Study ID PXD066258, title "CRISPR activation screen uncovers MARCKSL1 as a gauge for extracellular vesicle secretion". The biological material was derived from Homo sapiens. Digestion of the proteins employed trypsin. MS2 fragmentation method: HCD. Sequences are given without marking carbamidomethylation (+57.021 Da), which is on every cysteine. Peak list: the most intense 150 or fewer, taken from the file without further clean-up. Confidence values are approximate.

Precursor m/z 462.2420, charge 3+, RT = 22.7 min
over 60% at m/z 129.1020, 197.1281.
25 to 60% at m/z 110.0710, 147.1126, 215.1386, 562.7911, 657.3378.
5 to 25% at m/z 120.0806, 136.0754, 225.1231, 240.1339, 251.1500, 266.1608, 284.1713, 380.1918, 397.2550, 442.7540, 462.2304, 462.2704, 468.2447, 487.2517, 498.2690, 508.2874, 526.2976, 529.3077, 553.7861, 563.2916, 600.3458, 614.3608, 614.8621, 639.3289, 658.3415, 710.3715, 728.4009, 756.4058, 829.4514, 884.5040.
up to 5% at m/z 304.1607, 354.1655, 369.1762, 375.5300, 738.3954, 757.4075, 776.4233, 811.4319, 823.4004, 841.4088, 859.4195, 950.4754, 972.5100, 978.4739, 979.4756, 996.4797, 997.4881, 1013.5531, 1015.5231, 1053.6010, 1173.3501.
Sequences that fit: {"ELEEKVMELHK": 0.99}
Mods: none | Molecular formula: C60H101N15O20S | Calculated monoisotopic mass: 1383.7068 Da | Mass error: -1.9 ppm | Bonds covered: 7 of 10 | Protein match: Protein 4.1 (EPB41, P11171) | Position in protein: 362-372 | Taxon: Homo sapiens | Order taken from the database: E1-E4
Interpreted peaks: immonium H = 110.0710 | y(1)-18 = 129.1020 | y(1) = 147.1126 | a(2) = 215.1386 | b(2)-18 = 225.1231 | internal LH = 251.1500 | y(2)-18 = 266.1608 | y(2) = 284.1713 | b(3)-18 = 354.1655 | internal ELH = 380.1918 | y(3) = 397.2550 | y(7)^2+ = 442.7540 | y(8)-18^2+ = 498.2690 | y(4)-18 = 508.2874 | y(4) = 526.2976 | y(9)-18^2+ = 562.7911 | y(9)-18^2+ iso1 = 563.2916 | y(5)-18 = 639.3289 | y(5) = 657.3378 | y(5) iso1 = 658.3415 | b(6)-18 = 710.3715 | y(6)-18 = 738.3954 | y(6) = 756.4058 | y(6) iso1 = 757.4075 | b(7)-18 = 841.4088 | b(7) = 859.4195 | y(7) = 884.5040